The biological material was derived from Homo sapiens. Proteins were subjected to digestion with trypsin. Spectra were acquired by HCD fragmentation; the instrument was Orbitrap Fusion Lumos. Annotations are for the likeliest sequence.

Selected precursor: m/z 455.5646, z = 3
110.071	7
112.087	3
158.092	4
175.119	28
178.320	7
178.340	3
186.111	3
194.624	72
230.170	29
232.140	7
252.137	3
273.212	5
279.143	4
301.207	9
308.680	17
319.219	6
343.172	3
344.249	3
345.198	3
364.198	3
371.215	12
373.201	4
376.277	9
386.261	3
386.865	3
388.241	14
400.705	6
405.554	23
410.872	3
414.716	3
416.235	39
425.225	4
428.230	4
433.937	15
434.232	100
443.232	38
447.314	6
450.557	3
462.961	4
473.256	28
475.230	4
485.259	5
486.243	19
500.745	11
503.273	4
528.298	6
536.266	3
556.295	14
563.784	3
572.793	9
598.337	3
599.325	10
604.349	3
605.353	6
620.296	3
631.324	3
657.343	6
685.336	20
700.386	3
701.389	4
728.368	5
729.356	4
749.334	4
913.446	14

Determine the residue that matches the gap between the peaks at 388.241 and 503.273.
With a residue mass of 115.027, aspartate (D) matches the gap of 115.032.

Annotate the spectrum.
434.232 -> parent-CH4SO^3, 194.624 -> y(3)^2, 416.235 -> b(2), 443.232 -> y(8)-CH4SO^2, 230.170 -> tag ion, 473.256 -> b(3), 175.119 -> y(1), 685.336 -> b(5)-CH4SO, 486.243 -> y(4)-NH3, 308.680 -> y(5)^2, 388.241 -> y(3), 556.295 -> b(4)-CH4SO, 913.446 -> b(7)-CH4SO, 371.215 -> y(3)-NH3, 599.325 -> y(5)-NH3, 301.207 -> b(1), 273.212 -> a(1), 728.368 -> y(6)-NH3, 485.259 -> y(4)-H2O, 373.201 -> y(6)^2, 503.273 -> y(4), 749.334 -> b(5), 475.230 -> y(8)^2, 158.092 -> y(1)-NH3, 620.296 -> b(4), 112.087 -> imm. R-NH3, 252.137 -> y(4)^2, 364.198 -> y(6)-H2O^2, 186.111 -> y(3)-NH3^2, 598.337 -> y(5)-H2O

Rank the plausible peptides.
1. [TMT6plex]-AN[Deamidated]GM[Oxidation]ELDGRR	99%

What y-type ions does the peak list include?
y1, y3, y4, y5, y6 and y8.

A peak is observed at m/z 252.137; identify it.
The peak at m/z 252.137 is the ion y(4)^2, which here means the last 4 residues (DGRR), charge 2+.

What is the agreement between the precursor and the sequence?
Error in ppm: +0.2 (calculated m/z 455.5645).

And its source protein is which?
Transformer-2 protein homolog alpha (TRA2A, Q13595), residues 180 to 189; it is shared, with other genes numbering 1.